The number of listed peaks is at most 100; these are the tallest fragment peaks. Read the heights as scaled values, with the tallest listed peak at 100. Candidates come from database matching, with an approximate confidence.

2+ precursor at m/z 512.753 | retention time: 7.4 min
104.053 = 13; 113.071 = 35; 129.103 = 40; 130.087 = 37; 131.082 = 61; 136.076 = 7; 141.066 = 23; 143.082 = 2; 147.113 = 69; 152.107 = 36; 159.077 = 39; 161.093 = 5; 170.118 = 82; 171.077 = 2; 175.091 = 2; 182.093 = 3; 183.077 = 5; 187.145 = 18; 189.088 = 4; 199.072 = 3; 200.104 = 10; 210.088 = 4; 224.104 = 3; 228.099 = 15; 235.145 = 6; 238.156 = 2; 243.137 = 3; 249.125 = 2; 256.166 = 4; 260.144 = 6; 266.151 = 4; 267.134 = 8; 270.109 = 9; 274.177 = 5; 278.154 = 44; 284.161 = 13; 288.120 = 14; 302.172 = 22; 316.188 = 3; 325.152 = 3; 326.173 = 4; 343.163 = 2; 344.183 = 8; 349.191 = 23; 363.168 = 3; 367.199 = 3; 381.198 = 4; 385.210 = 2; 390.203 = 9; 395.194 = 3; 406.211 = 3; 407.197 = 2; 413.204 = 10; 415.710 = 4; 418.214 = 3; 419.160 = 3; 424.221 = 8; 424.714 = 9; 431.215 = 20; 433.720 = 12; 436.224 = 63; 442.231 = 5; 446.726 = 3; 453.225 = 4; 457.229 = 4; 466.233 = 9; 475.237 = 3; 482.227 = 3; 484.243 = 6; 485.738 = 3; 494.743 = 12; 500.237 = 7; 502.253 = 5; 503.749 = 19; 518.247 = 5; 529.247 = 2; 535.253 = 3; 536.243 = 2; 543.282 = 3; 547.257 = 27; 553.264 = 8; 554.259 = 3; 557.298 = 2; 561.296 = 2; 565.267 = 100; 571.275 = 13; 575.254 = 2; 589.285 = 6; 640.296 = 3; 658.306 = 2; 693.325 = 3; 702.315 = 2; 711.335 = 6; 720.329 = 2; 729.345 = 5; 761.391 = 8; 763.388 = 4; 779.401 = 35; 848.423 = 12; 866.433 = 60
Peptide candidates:
#1 GTSK(hib)ESAMK	fairly high
Formula: C41H73N11O17S
Calculated mass: 1023.4907 Da
Intensity explained: 71%
Backbone bonds with an ion: 8 of 8
Protein match: Acyl-CoA-binding protein (Dbi, P31786)
Residues: 64-72
Protein's organism: Mus musculus
Neutral mass: 1023.491 Da
Assignments: y1 at 147.113, y2 at 278.154, y3 at 349.191, y4 at 436.224, y5 at 565.267, y6 at 779.401, y6²⁺ at 390.203, y7 at 866.433, y7²⁺ at 433.720, y8²⁺ at 484.243, b2 at 159.077, b5 at 589.285, y1-H2O at 129.103, y1-NH3 at 130.087, y2-H2O at 260.144, y4-H2O at 418.214, y5-H2O at 547.257, y6-H2O at 761.391, y6-H2O²⁺ at 381.198, y7-H2O at 848.423, y7-H2O²⁺ at 424.714, y8-H2O²⁺ at 475.237, b2-H2O at 141.066, b3-H2O at 228.099, b4-H2O at 442.231, b5-H2O at 571.275, b6-H2O at 658.306, b7-H2O at 729.345, a2 at 131.082, precursor-H2O²⁺ at 503.749, internal-TS-CO at 161.093, internal-TS-H2O at 171.077, internal-TS at 189.088, internal-ESA-H2O at 270.109, internal-SK(hib)-CO at 274.177, internal-SK(hib)-H2O at 284.161, internal-ESA at 288.120, internal-SK(hib) at 302.172, internal-K(hib)E-CO at 316.188, internal-K(hib)E-H2O at 326.173, internal-K(hib)E at 344.183, internal-SK(hib)E-H2O at 413.204, internal-ESAM at 419.160, internal-SK(hib)E at 431.215, internal-K(hib)ESA at 502.253, internal-SK(hib)ES at 518.247, Imm-M at 104.053

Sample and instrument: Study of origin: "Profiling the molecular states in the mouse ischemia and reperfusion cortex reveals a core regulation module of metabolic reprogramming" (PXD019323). The sample is from Mus musculus. Proteins were subjected to digestion with trypsin. Spectra were acquired by HCD fragmentation; the instrument was Q Exactive Plus.